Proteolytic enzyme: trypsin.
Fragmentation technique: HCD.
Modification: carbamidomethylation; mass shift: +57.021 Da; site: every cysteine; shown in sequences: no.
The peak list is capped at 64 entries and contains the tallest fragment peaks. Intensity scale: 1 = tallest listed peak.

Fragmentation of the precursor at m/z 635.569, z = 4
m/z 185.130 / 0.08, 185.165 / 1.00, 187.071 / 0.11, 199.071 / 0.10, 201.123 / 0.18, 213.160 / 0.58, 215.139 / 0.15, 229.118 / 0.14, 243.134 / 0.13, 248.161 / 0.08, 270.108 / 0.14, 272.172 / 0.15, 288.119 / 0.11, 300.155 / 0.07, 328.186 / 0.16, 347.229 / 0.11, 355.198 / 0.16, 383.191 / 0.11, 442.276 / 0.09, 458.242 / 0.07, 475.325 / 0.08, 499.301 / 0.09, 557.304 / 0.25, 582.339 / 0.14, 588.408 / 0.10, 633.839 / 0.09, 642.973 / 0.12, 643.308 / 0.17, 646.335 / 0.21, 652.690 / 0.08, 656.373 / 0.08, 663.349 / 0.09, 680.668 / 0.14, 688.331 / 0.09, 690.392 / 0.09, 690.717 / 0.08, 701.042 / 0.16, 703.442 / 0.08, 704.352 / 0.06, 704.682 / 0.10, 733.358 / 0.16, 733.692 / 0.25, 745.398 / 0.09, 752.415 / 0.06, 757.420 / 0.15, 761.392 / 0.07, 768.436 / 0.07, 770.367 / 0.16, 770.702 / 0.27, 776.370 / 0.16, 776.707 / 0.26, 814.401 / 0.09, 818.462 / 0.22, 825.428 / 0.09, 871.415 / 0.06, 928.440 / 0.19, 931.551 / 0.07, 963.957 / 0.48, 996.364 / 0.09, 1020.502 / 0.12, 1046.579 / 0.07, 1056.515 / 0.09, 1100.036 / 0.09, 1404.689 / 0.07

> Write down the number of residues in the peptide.
Number of residues: 24.

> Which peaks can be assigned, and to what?
248.161 -> y2 +TK, 347.229 -> y3 +V, 475.325 -> y4 +K, 588.408 -> y5 +L, 703.442 -> y6 +D, 818.462 -> y7 +D, 931.551 -> y8 +I, 1046.579 -> y9 +D, 1404.689 -> y13, 871.415 -> y16 2+ +AEH, 928.440 -> y17 2+ +N, 963.957 -> y18 2+ +A, 642.973 -> y18 3+, 1020.502 -> y19 2+ +I, 680.668 -> y19 3+, 704.352 -> y20 3+ +A, 733.358 -> y21 3+ +S, 776.370 -> y22 3+ +E, 213.160 -> b2 +VL, 185.165 -> a2, 185.130 -> int. AI, 187.071 -> int. AD, 201.123 -> int. VT, 215.139 -> int. LE-CO, 229.118 -> int. DI, 243.134 -> int. LE, 270.108 -> int. ESA-H2O, 288.119 -> int. ESA, 300.155 -> int. ADI, 643.308 -> y18 3+ iso1, 704.682 -> y20 3+ iso1, 733.692 -> y21 3+ iso1, 776.707 -> y22 3+ iso1

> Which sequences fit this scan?
VLESAIANAEHN(+0.98)DGADIDDLKVTK
How sure: 90%